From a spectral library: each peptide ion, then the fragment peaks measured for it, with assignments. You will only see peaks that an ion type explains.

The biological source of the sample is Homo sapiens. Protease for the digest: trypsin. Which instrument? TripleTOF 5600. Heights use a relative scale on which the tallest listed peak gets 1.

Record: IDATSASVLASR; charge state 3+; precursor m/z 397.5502
<pre>
> 86.098[0.16] imm. L/I
> 158.095[0.03] y1-NH3
> 159.078[0.03] SA internal
> 159.113[0.04] SV-CO internal
> 175.122[0.09] y1
> 185.130[0.03] LA internal
> 187.110[0.03] SV internal
> 201.124[0.04] a2
> 223.643[0.03] y4++
> 229.121[0.07] b2
> 245.130[0.04] y2-NH3
> 262.154[0.18] y2
> 273.179[0.03] y5++
> 288.122[0.04] DAT internal
> 315.186[0.04] y3-H2O
> 316.164[0.06] y3-NH3
> 333.191[0.70] y3
> 401.201[0.03] b4
> 446.273[1.00] y4
> 470.219[0.04] b5-H2O
> 541.267[0.03] b6-H2O
> 545.339[0.19] y5
> 628.302[0.12] b7-H2O
> 632.363[0.04] y6
> 646.304[0.06] b7
> 685.411[0.03] y7-H2O
> 727.363[0.05] b8-H2O
> 745.383[0.04] b8
> 772.425[0.03] y8-H2O
</pre>
Confidence: firm

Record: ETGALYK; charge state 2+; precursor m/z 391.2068
<pre>
> 102.055[0.20] a1
> 147.112[0.43] y1
> 242.150[0.20] GAL internal
> 310.177[1.00] y2
> 341.147[0.63] b4-H2O
> 423.261[0.55] y3
> 454.221[0.15] b5-H2O
> 494.304[0.28] y4
> 551.311[0.97] y5
> 652.375[0.15] y6
</pre>
Confidence: firm